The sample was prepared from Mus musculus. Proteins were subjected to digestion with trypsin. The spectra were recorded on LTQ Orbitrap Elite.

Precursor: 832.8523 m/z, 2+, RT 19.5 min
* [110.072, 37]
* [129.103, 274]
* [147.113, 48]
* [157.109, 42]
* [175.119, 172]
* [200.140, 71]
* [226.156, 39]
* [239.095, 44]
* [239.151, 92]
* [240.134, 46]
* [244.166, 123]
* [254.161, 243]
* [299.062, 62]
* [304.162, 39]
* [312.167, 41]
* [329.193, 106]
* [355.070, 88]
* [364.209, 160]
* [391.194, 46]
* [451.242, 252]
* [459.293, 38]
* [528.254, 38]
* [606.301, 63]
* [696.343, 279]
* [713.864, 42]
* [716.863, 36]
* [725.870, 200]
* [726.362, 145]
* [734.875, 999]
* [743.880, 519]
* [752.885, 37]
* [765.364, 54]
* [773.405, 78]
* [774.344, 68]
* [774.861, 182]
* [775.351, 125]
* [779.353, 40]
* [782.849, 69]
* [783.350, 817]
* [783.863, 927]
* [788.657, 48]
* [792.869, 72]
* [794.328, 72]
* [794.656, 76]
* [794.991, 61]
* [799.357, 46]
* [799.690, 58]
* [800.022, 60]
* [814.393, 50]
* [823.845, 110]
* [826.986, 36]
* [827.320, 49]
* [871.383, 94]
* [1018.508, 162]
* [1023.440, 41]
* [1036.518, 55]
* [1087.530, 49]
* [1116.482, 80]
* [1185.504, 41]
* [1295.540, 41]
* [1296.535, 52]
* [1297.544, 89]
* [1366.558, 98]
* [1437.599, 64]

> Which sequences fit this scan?
RPQS[Phospho]PGVS[Phospho]PAHSER - 0.99

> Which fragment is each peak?
110.072 -> immonium H; 157.109 -> y1-18; 175.119 -> y1; 254.161 -> b2; 304.162 -> y2; 364.209 -> b3-18; 391.194 -> y3; 451.242 -> b4-98; 528.254 -> y4; 696.343 -> y6; 765.364 -> y7-98; 783.863 -> precursor-98^2; 823.845 -> precursor-18^2; 871.383 -> b8-98; 1018.508 -> y10-98; 1116.482 -> y10; 1185.504 -> y11-98

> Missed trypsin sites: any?
No site was missed.

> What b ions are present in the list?
b2.

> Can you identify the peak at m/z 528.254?
Ion y4 is the peak at m/z 528.254: the last 4 residues (HSER), charge 1+.

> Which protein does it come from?
Msx2-interacting protein (Spen, Q62504), residues 755 to 768.